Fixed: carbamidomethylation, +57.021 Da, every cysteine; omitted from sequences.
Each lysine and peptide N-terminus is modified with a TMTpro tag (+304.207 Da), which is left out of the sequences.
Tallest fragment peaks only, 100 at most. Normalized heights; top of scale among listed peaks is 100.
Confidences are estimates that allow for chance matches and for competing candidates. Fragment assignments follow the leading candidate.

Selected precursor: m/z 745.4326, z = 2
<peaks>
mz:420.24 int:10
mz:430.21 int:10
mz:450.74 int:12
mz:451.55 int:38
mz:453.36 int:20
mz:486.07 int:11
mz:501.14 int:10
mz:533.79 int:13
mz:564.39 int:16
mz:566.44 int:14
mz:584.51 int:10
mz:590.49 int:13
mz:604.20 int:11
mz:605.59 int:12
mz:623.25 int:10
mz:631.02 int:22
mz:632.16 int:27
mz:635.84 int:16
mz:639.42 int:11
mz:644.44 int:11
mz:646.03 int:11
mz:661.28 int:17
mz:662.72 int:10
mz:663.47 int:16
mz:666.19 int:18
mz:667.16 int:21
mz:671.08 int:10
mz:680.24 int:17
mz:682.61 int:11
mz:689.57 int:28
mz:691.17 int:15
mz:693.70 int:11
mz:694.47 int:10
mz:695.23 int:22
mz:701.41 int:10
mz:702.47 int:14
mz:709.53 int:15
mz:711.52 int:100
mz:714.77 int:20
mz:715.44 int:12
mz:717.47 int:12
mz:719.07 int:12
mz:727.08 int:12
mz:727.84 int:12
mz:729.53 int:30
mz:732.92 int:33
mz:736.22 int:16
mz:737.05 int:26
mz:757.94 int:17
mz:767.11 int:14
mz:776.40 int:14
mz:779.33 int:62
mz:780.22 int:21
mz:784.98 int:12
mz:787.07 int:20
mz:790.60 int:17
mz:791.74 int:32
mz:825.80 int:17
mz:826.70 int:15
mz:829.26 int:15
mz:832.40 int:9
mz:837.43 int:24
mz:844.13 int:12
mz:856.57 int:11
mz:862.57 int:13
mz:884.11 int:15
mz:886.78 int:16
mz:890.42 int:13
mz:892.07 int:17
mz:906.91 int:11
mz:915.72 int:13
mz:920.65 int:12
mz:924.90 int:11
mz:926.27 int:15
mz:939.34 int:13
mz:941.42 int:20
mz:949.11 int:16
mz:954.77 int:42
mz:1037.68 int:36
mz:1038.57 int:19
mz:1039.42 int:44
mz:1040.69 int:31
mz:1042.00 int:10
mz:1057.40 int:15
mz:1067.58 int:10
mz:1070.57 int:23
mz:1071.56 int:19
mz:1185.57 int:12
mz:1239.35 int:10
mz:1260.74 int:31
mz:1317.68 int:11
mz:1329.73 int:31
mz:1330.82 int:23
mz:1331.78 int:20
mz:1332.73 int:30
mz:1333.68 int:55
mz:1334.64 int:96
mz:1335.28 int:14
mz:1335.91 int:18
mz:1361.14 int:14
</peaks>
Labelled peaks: y1 451.55, y2 564.39, y3 711.52, y6 1070.57, b1 420.24, b4 779.33, b5 926.27, b6 1039.42, b4 iso1 780.22, y6 iso1 1071.56
First choice: DIMDFLK
Assignment confidence: 95%
Other candidates: none found
Calculated monoisotopic mass: 1488.8507 Da; Error: -0.1 ppm; Explained intensity: 18%; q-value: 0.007; Stretches of unproven order: I2-D4

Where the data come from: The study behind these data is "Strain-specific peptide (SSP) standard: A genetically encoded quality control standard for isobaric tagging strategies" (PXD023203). Sample organism: Mus musculus. Sample conditions: material: liver; mixed channels: liver from 8 mouse strains (129S1/SvImJ, A/J, C57BL/6J, CAST/EiJ, NOD/ShiLtJ, NZO/HlLtJ, PWK/PhJ, WSB/EiJ). Proteins were cut into peptides with trypsin. The instrument in this experiment was Orbitrap Eclipse; ions were fragmented by CID. Low-resolution MS/MS; allow 0.5 m/z on fragment masses.